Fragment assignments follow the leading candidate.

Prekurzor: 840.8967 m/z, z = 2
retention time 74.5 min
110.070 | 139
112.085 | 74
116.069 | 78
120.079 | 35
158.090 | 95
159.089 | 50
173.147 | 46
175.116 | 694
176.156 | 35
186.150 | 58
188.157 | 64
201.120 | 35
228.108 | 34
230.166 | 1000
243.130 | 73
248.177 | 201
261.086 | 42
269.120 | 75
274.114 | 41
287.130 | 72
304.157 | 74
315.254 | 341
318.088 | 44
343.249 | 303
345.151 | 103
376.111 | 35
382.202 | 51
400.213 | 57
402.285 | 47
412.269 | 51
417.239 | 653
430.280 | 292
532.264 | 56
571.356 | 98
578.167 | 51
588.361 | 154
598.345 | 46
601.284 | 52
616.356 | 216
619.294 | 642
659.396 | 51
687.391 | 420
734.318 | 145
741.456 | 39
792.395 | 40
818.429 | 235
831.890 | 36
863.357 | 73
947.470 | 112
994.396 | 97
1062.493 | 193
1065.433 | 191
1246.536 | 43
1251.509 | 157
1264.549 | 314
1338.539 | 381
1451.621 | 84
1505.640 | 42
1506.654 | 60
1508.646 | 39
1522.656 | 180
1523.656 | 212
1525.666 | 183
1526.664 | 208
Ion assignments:
- 175.116: y1 +R
- 304.157: y2 +E
- 417.239: y3 +L
- 532.264: y4 +D
- 619.294: y5 +S
- 734.318: y6 +D
- 863.357: y7 +E
- 994.396: y8 +M
- 1065.433: y9 +A
- 1251.509: y10 +W
- 1338.539: y11 +S
- 343.249: b1 +[+229.1629]-I
- 430.280: b2 +S
- 616.356: b3 +W
- 687.391: b4 +A
- 818.429: b5 +M
- 947.470: b6 +E
- 1062.493: b7 +D
- 1264.549: b9 +SD
- 158.090: y1-NH3
- 287.130: y2-NH3
- 400.213: y3-NH3
- 601.284: y5-H2O
- 412.269: b2-H2O
- 598.345: b3-H2O
- 1246.536: b9-H2O
- 315.254: a1
- 402.285: a2
- 588.361: a3
- 659.396: a4
- 831.890: precursor-H2O++
- 243.130: int. LE
- 261.086: int. ME
- 274.114: int. SW
- 318.088: int. DSD
- 345.151: int. SWA
- 376.111: int. MED
- 112.085: immonium R-NH3
- 159.089: immonium W
- 230.166: tag ion
Sequence: [+229.1629]-ISWAMEDSDLER
Match confidence: near certain
Modified residues: a TMT 6/10/11-plex tag on the N-terminus
Matched intensity: 79%
Backbone bonds with an ion: 11 of 11
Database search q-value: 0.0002
Protein match: Phytanoyl-CoA hydroxylase-interacting protein (Phyhip, Q8K0S0)
Protein's organism: Mus musculus
Measured neutral mass: 1679.779 Da

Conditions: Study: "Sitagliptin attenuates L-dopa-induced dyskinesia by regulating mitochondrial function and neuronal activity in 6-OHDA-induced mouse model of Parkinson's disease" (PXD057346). In terms of species, the sample is from Mus musculus. The study tests whether sitagliptin, an antidiabetic drug, reduces L-dopa-induced dyskinesia in a mouse model of Parkinson's disease made by unilateral 6-OHDA lesion. Lesioned mice received L-dopa with vehicle or with sitagliptin for 11 days, and striatal proteomes were compared by TMT 11-plex labelling with high-pH fractionation. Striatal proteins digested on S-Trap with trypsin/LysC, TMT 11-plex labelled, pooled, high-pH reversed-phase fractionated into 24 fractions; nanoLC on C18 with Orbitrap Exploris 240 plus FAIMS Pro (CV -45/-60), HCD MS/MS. The digestion used trypsin. The peptide ions were fragmented by HCD; the mass spectrometer was Orbitrap Exploris 240.